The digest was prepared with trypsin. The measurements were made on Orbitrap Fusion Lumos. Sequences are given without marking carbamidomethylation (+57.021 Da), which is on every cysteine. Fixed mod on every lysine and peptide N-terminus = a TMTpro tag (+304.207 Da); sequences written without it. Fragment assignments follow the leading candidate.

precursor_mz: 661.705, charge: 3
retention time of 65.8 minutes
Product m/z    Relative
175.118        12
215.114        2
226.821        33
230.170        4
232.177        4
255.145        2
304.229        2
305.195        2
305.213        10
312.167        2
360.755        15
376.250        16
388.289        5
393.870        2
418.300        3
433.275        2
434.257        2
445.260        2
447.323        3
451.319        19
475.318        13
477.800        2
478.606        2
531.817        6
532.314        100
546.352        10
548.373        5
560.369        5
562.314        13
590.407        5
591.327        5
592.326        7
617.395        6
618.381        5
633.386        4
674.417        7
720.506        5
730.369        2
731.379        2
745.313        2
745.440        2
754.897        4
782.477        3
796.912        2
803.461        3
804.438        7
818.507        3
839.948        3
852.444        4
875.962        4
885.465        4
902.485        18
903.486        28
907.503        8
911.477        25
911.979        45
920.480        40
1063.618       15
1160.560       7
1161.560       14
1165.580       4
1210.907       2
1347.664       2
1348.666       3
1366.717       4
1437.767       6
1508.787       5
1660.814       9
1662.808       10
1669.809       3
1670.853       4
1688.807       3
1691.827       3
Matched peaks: 175.118 = y1; 305.213 = intact tag; 360.755 = y3^2+; 376.250 = b1; 447.323 = a2; 475.318 = b2; 532.314 = y6^2+; 546.352 = b3; 617.395 = b4; 674.417 = b5; 720.506 = y3; 754.897 = y11^2+; 804.438 = y12^2+; 818.507 = y4-17; 902.485 = b7-18; 920.480 = b7; 1063.618 = y6; 1366.717 = y9; 1437.767 = y10; 1508.787 = y11
Potential peptides:
1. AVAAGMN[Deamidated]PMDLKR | 99%
Chemical formula: C73[13C]14H149N19[15N]4O24S2
Calculated mass: 1982.0938 Da
Explained intensity: 46%
Backbone bonds with an ion: 8 of 12
Observed mass: 1982.093 Da
Stretches of unproven order: M6-N7, P8-D10, L11-K12